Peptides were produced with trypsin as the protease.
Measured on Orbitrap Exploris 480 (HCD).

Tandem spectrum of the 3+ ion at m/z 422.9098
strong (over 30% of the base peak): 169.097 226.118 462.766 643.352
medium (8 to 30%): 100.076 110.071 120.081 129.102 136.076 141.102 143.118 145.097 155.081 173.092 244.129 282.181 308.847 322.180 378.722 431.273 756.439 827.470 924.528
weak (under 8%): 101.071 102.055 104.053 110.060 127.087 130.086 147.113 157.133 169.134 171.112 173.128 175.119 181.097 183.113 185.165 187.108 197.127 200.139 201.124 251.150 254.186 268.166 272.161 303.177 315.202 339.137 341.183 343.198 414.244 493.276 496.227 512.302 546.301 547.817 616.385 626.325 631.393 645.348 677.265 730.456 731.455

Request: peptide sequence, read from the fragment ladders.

The neutral mass of the precursor (m/z 422.9098, 3+) is 1265.708 Da.

y ions, from the C-terminus, starting at water plus a proton (19.018):
y1 175.119: +156.101 = R
y? 303.177: +128.058 = maybe Q, or A + G; order not shown
y? 431.273: +128.096 = K
y? 546.301: +115.028 = D
y? 643.352: +97.051 = P
y? 756.439: +113.087 = L/I
y? 827.470: +71.031 = A
y? 924.528: +97.058 = P
Interval from the last y ion to the full peptide (MH+): 342.19 = maybe R + W; order not shown

Reading from the N-terminal end, the b series starts at a proton (1.007):
b2 173.092: +172.085 = maybe A + T; order not shown
b3 244.129: +71.037 = A
b4 343.198: +99.069 = V

Together the steps give <172.085>AVPALPDK<128.058>R, with each open stretch written as its mass. Any L could be I.

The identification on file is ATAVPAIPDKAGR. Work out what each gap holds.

AT weighs 172.085, for the gap of 172.085.
AG weighs 128.059, for the gap of 128.058.
Total: 1265.709 Da calculated, 1265.708 Da from the precursor.

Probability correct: 99%
Peak labels: 643.35 -> y6+ | 462.77 -> y9++ | 169.10 -> internal PA | 226.12 -> b3-H2O+ | 145.10 -> a2+ | 173.09 -> b2+ | 155.08 -> b2-H2O+ | 282.18 -> internal PAI | 322.18 -> y6++ | 143.12 -> internal AV-CO | 924.53 -> y9+ | 431.27 -> y4+ | 141.10 -> internal PA-CO | 378.72 -> y7++ | 827.47 -> y8+ | 756.44 -> y7+ | 244.13 -> b3+ | 169.13 -> internal VP-CO | 175.12 -> y1+ | 315.20 -> a4+ | 171.11 -> internal AV | 512.30 -> y10++ | 200.14 -> internal KA | 546.30 -> y5+ | 197.13 -> internal VP | 268.17 -> internal AVP | 414.24 -> y8++ | 303.18 -> y3+ | 626.33 -> y6-NH3+ | 547.82 -> y11++ | 343.20 -> b4+ | 272.16 -> internal TAV | 493.28 -> b6-H2O+ | 341.18 -> internal PDK